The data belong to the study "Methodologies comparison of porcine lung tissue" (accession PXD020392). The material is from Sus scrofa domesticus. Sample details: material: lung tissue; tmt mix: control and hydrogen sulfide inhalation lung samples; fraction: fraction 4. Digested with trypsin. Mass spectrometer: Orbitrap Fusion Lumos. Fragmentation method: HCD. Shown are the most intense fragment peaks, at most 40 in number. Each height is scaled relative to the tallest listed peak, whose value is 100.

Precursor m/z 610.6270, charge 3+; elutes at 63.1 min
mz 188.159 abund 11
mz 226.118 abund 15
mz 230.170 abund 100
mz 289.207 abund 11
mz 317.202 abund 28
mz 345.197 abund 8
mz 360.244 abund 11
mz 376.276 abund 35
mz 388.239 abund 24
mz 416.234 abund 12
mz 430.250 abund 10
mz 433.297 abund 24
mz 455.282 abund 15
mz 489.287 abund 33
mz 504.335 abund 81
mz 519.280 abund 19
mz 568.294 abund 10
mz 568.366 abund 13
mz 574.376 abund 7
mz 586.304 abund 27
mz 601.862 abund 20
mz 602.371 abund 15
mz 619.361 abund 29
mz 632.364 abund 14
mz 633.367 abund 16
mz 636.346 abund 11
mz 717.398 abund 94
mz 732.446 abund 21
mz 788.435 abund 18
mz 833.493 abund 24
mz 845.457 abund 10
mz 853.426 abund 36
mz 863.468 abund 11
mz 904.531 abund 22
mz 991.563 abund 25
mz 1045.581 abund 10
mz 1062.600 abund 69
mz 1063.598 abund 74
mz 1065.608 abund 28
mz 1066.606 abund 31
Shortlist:
  [TMT6plex]-AETC[Carbamidomethyl]GSGNSTGYQIR (0.60)
  another sequence or form (0.40)
Neutral mass: 1828.859 Da
Peaks accounted for:
  230.17 tag ion
  430.25 b_2
  636.35 y_5